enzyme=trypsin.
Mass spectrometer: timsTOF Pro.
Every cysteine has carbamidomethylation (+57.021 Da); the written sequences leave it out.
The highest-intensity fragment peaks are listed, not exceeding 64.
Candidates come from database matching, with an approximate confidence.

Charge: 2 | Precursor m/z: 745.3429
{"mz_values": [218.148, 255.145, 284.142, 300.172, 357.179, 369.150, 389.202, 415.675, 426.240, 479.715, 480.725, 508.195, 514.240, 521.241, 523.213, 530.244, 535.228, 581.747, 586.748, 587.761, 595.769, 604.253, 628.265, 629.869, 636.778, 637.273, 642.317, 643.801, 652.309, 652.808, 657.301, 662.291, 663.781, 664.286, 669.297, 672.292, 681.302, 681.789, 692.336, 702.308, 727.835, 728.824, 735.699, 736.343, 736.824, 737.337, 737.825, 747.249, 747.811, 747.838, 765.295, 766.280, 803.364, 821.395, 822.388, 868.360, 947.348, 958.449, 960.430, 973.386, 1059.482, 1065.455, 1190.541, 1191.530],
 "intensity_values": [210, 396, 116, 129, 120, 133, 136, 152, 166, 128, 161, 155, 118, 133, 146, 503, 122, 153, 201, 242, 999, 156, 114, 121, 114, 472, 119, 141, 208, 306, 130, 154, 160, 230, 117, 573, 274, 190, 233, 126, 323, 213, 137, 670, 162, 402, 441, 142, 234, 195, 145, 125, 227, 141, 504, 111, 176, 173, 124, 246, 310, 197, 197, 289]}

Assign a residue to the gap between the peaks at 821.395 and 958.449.
The distance between the peaks is 137.054, which fits the residue mass of histidine (H), 137.059.

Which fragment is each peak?
m/z 218.148: y2 +AK
m/z 426.240: y4 +HA
m/z 692.336: y6 +EH
m/z 821.395: y7 +E
m/z 958.449: y8 +H
m/z 479.715: y8^2
m/z 1059.482: y9 +T
m/z 530.244: y9^2
m/z 1190.541: y10 +M
m/z 595.769: y10^2
m/z 652.309: y11^2 +I
m/z 300.172: b2 +WI
m/z 636.778: b10^2
m/z 672.292: b11^2 +A
m/z 803.364: y7-H2O
m/z 521.241: y9-H2O^2
m/z 643.801: y11-NH3^2
m/z 514.240: b4-H2O
m/z 736.343: p-H2O^2
m/z 736.824: p-NH3^2
m/z 652.808: y11^2 isotope

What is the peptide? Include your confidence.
{"WIMTHEEHHAAK": 0.99}

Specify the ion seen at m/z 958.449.
Peak m/z 958.449 -> y8: the last 8 residues (HEEHHAAK), charge 1+.

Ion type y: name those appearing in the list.
y2, y4, y6, y7, y8, y9, y10 and y11.

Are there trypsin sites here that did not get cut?
The peptide contains none.